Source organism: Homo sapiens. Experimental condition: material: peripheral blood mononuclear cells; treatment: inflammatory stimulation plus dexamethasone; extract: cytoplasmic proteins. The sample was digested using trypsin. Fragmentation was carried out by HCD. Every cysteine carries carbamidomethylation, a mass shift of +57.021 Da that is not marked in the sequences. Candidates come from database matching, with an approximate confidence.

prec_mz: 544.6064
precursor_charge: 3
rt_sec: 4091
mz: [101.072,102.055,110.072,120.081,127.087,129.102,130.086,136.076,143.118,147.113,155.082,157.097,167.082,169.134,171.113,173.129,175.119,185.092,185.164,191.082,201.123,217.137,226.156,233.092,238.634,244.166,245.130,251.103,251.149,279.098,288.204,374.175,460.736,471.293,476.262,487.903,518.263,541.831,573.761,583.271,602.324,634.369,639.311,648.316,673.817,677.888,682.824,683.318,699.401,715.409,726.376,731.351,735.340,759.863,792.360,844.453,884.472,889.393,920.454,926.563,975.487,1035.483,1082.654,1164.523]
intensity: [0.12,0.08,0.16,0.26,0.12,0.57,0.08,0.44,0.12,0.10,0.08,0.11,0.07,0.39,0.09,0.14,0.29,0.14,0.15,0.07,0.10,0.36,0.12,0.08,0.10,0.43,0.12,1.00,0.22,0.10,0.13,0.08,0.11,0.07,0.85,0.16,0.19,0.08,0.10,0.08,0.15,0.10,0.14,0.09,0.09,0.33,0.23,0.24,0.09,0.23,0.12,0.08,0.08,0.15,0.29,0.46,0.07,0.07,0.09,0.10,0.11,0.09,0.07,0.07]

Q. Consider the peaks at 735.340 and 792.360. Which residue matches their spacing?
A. The gap amounts to 57.020; the matching residue is glycine (G) at residue mass 57.021.

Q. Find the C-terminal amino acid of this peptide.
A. Arginine, R.

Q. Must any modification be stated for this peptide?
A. Negative.

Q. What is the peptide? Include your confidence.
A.
1) LGPSIEDKGSGDPFGR - 0.99

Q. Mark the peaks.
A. 102.055 [imm. E], 120.081 [imm. F], 143.118 [a2], 171.113 [b2], 175.119 [y1], 238.634 [y4^2], 460.736 [y9^2], 476.262 [y4], 487.903 [y14^3], 573.761 [y11-H2O^2], 639.311 [y12^2], 648.316 [y6], 673.817 [y13-H2O^2], 682.824 [y13^2], 731.351 [y14^2], 735.340 [y7], 759.863 [y15^2], 792.360 [y8], 920.454 [y9], 1035.483 [y10], 1164.523 [y11]